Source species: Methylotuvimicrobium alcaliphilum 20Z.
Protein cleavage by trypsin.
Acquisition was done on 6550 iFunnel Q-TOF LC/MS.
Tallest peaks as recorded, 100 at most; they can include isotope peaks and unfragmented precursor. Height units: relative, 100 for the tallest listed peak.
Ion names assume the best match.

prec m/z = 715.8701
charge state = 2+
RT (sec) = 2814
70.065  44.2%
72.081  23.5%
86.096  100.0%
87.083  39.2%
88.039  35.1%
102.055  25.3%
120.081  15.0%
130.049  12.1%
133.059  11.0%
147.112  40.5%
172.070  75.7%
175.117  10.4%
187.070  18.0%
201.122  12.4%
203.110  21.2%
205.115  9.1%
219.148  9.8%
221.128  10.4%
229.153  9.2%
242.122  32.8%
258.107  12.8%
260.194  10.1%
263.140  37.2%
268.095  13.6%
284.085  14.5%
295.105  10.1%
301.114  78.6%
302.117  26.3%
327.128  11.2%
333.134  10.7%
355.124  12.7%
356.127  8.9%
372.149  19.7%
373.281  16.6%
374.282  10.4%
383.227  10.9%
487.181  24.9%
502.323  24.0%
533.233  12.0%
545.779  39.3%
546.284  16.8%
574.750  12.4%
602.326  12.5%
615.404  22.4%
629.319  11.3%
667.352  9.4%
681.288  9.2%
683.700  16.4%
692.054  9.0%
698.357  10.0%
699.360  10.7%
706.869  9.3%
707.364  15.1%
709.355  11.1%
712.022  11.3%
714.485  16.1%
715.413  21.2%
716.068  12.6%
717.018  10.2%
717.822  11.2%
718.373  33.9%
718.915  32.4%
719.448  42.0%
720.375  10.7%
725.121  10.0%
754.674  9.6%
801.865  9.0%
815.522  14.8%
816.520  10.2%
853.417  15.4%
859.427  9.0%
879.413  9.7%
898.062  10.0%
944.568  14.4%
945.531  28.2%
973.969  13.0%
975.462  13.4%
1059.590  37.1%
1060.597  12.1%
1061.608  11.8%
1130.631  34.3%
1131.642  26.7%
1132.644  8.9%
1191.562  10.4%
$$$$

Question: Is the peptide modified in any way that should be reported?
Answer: No reportable modification.

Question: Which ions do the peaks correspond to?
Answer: [(72.081, "imm(V)"), (86.096, "imm(L/I)"), (88.039, "imm(D)"), (102.055, "imm(E)"), (147.112, "y1"), (172.070, "b2"), (187.070, "internal-GE"), (201.122, "internal-TV"), (258.107, "internal-GEA"), (260.194, "y2"), (284.085, "b3-NH3"), (301.114, "b3"), (302.117, "b3 M+1"), (355.124, "b4-NH3"), (372.149, "b4"), (373.281, "y3"), (487.181, "b5"), (502.323, "y4"), (615.404, "y5"), (706.869, "prec-H2O++"), (707.364, "prec-NH3++"), (815.522, "y7"), (816.520, "y7 M+1"), (944.568, "y8"), (1059.590, "y9"), (1060.597, "y9 M+1"), (1061.608, "y9 M+2"), (1130.631, "y10"), (1131.642, "y10 M+1"), (1132.644, "y10 M+2")]

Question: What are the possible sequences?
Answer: NGEADETVLELIK
ID confidence: firm

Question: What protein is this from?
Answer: Uncharacterized protein (MEALZ_1979, G4T312), residues 57 to 69.